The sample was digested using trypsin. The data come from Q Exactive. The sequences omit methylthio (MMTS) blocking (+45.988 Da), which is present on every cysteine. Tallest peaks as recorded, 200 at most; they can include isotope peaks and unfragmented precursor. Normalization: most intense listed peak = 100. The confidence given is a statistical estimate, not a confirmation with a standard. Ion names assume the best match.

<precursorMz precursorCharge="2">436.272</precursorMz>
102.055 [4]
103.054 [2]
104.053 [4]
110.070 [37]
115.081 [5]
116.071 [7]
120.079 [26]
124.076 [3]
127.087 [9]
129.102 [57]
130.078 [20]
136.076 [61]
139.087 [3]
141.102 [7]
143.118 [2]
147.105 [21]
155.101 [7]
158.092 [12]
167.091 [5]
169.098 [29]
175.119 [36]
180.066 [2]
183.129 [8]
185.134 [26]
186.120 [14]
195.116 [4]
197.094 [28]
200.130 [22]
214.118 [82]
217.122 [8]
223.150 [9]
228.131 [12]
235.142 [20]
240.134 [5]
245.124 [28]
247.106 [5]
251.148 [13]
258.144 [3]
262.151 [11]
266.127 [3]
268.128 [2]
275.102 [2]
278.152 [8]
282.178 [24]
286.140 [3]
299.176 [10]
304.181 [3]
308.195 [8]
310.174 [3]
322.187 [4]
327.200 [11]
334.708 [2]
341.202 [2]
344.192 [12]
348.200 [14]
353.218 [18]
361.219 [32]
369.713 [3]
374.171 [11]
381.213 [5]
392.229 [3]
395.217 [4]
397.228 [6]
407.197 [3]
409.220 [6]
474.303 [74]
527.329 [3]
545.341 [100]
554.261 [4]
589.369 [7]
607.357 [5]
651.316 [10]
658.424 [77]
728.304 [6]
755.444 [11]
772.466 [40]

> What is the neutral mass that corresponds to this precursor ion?
The m/z less the proton mass (1.00728), all multiplied by 2, is 870.529 Da.

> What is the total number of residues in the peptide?
Residue count: 8.

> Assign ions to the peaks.
175.119 is y_1 +R, 262.151 is y_2 +S, 361.219 is y_3 +V, 474.303 is y_4 +I, 545.341 is y_5 +A, 658.424 is y_6 +L, 772.466 is y_7 +N, 214.118 is b_2 +VN, 327.200 is b_3 +L, 158.092 is y_1-NH3, 245.124 is y_2-NH3, 344.192 is y_3-NH3, 527.329 is y_5-H2O, 755.444 is y_7-NH3, 197.094 is b_2-NH3, 310.174 is b_3-NH3, 381.213 is b_4-NH3

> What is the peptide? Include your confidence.
VNLAIVSR
Chance of being right: 99%

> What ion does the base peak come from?
The ion y_5 accounts for m/z 545.341: the last 5 residues (AIVSR), charge 1+.

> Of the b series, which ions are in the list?
b2 and b3.